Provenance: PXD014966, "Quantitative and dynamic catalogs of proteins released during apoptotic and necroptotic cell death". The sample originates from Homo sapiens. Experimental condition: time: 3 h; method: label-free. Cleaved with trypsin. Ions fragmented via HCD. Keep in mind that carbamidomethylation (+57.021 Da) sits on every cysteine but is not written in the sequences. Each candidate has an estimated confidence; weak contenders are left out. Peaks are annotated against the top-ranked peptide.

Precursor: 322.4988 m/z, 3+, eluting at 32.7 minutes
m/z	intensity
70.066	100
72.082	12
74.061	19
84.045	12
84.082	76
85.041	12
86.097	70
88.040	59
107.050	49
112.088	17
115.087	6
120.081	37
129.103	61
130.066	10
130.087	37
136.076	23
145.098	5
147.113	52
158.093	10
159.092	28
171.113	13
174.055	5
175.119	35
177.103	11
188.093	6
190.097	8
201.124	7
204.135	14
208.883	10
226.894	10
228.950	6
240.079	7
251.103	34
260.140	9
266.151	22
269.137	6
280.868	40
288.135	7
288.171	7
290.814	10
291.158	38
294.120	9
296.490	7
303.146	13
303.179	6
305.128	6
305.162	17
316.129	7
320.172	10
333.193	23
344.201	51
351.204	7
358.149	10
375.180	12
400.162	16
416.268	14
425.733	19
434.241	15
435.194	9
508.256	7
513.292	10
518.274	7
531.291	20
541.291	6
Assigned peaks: y1 (147.113), y1 2+ (74.061), y2 (333.193), y3 (434.241), y4 (531.291), y4 2+ (266.151), y5 2+ (344.201), y6 2+ (425.733), y1-H2O (129.103), y1-NH3 (130.087), a1 (88.040), a2 (251.103), int(TW-CO) (260.140), int(TW) (288.135), int(YR) (320.172), int(YRPT) (518.274), int(RPTW) (541.291), immonium P (70.066), immonium K-NH3 (84.082), immonium R-NH3 (112.088), immonium Y (136.076), immonium W (159.092)
Hits: {"DYRPTWK": "99%"}
Modifications: none
Elemental formula: C45H64N12O12
Monoisotopic mass: 964.4767 Da
Mass error: -2.2 ppm
Explained intensity: 53%
Cleavages seen: 6 of 6
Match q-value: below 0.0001
Source protein: Lysosomal alpha-mannosidase (MAN2B1, O00754)
Protein positions: 758-764
Taxon: Homo sapiens
Stretches of unproven order: none